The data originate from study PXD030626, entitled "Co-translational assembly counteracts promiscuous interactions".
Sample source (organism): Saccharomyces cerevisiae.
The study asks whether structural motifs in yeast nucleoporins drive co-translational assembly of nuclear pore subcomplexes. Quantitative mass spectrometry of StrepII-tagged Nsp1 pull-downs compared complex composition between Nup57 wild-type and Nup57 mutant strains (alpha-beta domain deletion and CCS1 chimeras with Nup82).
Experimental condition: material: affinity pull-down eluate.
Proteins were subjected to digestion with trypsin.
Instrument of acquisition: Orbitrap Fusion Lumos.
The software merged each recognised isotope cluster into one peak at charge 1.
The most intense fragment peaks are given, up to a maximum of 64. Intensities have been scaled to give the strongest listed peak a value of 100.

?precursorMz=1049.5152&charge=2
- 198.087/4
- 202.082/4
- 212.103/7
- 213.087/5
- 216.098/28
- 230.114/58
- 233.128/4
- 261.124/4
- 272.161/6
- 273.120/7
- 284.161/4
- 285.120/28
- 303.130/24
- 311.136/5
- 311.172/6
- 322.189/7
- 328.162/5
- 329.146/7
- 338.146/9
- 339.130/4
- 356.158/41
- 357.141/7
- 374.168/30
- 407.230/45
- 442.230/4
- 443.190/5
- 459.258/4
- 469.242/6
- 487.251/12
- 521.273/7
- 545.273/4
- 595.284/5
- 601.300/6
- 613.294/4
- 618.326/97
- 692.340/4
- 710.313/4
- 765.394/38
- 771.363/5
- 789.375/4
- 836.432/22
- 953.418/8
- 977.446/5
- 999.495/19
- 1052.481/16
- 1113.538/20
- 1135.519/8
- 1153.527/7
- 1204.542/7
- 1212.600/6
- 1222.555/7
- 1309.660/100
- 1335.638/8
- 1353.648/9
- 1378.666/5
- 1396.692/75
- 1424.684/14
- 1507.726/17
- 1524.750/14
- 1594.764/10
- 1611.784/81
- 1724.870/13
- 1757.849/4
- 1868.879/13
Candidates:
1) TNSAISQSPVNYAFPNPYK 99%
PTMs: none; Elemental formula: C95H140N24O30; Precursor mass error: -0.4 ppm; Share of listed intensity explained: 78%
Peak annotations: 198.09 -> b(2)-H2O; 202.08 -> internal-NS; 212.10 -> internal-PN; 216.10 -> b(2); 233.13 -> internal-PY-CO; 261.12 -> internal-PY; 272.16 -> internal-SAI; 273.12 -> internal-NSA; 284.16 -> internal-SPV; 285.12 -> b(3)-H2O; 303.13 -> b(3); 311.17 -> internal-PVN; 356.16 -> b(4)-H2O; 357.14 -> b(4)-NH3; 374.17 -> b(4); 407.23 -> y(3); 459.26 -> a(5); 469.24 -> b(5)-H2O; 487.25 -> b(5); 521.27 -> y(4); 545.27 -> internal-PVNYA; 601.30 -> y(5)-NH3; 618.33 -> y(5); 692.34 -> internal-PVNYAF; 765.39 -> y(6); 771.36 -> b(8)-H2O; 789.38 -> b(8); 836.43 -> y(7); 999.50 -> y(8); 1113.54 -> y(9); 1212.60 -> y(10); 1309.66 -> y(11); 1396.69 -> y(12); 1507.73 -> y(13)-NH3; 1524.75 -> y(13); 1594.76 -> y(14)-NH3; 1611.78 -> y(14); 1724.87 -> y(15)